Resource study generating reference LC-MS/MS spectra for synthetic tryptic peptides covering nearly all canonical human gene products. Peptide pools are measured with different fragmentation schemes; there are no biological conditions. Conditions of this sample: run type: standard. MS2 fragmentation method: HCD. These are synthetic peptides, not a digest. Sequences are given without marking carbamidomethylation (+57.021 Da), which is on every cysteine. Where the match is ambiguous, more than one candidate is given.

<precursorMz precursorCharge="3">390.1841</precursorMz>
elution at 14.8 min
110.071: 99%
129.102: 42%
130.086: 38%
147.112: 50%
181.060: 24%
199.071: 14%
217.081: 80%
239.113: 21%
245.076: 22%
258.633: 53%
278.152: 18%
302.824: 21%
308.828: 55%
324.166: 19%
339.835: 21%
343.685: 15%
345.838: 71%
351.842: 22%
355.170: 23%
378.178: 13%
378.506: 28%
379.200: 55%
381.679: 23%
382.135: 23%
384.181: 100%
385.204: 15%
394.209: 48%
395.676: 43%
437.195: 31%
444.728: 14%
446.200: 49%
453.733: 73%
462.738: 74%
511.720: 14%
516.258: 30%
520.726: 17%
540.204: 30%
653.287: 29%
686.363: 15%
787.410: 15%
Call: DEHTGIHTMK
Confidence: 99%
Formula: C48H77N15O17S
Calculated monoisotopic mass: 1167.5343 Da
Error: -3.2 ppm
Intensity explained: 80%
Cleavages seen: 9 of 9
Ions assigned: y(1)+ at 147.112; y(2)+ at 278.152; y(3)+ at 379.200; y(4)+ at 516.258; y(4)++ at 258.633; y(6)+ at 686.363; y(6)++ at 343.685; y(7)+ at 787.410; y(7)++ at 394.209; y(8)++ at 462.738; y(8)+++ at 308.828; y(9)+++ at 351.842; b(2)+ at 245.076; b(3)+ at 382.135; b(5)+ at 540.204; b(6)+ at 653.287; b(7)++ at 395.676; b(8)++ at 446.200; b(9)++ at 511.720; y(1)-H2O+ at 129.102; y(1)-NH3+ at 130.086; y(7)-H2O++ at 385.204; y(8)-H2O++ at 453.733; b(8)-H2O++ at 437.195; a(2)+ at 217.081; precursor-H2O+++ at 384.181; HT internal at 239.113; immonium H at 110.071